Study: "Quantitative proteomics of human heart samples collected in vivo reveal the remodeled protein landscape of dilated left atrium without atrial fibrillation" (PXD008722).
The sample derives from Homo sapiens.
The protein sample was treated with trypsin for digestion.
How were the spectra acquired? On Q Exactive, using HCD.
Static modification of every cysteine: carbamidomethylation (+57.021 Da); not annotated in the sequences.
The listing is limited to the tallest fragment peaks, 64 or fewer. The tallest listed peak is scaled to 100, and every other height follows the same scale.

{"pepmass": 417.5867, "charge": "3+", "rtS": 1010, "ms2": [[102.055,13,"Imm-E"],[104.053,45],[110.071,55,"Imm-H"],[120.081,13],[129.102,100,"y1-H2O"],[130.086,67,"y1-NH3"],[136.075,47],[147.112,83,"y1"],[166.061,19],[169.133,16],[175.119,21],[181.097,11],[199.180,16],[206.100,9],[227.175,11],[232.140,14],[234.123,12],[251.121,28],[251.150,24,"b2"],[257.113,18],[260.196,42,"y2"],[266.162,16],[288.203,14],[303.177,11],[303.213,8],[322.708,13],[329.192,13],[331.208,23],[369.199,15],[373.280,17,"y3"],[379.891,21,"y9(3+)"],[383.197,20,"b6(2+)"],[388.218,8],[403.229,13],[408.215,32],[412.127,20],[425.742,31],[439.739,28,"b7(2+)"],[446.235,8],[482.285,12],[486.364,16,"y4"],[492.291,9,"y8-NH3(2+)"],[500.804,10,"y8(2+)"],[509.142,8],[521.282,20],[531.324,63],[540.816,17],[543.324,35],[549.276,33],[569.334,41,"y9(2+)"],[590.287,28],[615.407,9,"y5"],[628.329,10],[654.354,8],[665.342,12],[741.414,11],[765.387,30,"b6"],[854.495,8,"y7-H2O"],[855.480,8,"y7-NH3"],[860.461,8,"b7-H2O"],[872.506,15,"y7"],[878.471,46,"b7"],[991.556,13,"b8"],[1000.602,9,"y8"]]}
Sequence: IHKQEELIIK
Probability: 99%
Molecular formula: C57H99N15O16
Mass error: -0.9 ppm
Explained intensity: 48%
Bonds covered: 8 of 9
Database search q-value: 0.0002
Protein: Coiled-coil domain-containing protein 141 (CCDC141, Q6ZP82)
Position in protein: 288-297
Taxon: Homo sapiens
Neutral mass: 1249.738 Da
Stretches of unproven order: Q4-E5